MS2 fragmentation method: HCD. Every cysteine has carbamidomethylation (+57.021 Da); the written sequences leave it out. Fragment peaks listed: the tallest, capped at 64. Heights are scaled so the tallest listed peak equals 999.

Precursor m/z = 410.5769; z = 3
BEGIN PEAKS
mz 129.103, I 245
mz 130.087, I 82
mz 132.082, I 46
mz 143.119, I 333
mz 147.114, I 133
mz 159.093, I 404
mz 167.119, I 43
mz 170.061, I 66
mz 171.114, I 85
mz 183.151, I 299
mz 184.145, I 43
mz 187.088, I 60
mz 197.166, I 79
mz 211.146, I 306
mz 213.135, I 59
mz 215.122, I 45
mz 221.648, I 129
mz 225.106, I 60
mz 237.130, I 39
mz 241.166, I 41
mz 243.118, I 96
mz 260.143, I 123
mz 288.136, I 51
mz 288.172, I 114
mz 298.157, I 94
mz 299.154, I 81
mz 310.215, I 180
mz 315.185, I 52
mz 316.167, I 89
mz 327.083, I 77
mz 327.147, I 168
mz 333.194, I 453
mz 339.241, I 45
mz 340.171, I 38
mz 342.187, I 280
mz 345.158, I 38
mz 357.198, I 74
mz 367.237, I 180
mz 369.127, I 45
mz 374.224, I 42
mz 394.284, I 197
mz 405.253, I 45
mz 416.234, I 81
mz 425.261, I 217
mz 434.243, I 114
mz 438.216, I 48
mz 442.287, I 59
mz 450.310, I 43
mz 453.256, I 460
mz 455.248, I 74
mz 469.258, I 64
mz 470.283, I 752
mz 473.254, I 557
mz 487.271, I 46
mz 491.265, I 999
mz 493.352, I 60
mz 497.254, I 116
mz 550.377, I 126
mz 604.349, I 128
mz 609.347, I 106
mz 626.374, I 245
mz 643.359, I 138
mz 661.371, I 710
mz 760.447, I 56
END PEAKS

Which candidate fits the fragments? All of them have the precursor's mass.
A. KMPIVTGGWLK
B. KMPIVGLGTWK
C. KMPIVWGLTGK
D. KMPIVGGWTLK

The answer is B. The b and y ion matches total 6 for A, 11 for B, 6 for C and 8 for D.

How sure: confident
What each peak is: 129.103 is y(1)-H2O; 130.087 is y(1)-NH3; 143.119 is int GL-CO; 147.114 is y(1); 159.093 is Imm-W; 171.114 is int GL; 183.151 is int PI-CO; 211.146 is int PI; 237.130 is y(4)-H2O++; 243.118 is b(2)-NH3; 260.143 is b(2); 288.136 is int TW; 310.215 is int PIV; 315.185 is y(2)-H2O; 316.167 is y(2)-NH3; 327.147 is int GTW-H2O; 333.194 is y(2); 340.171 is b(3)-NH3; 342.187 is int MPI; 345.158 is int GTW; 357.198 is b(3); 367.237 is int PIVG; 416.234 is y(3)-H2O; 434.243 is y(3); 442.287 is a(4); 453.256 is b(4)-NH3; 470.283 is b(4); 473.254 is y(4)-H2O; 491.265 is y(4); 604.349 is y(5); 609.347 is b(6)-NH3; 626.374 is b(6); 643.359 is y(6)-H2O; 661.371 is y(6); 760.447 is y(7)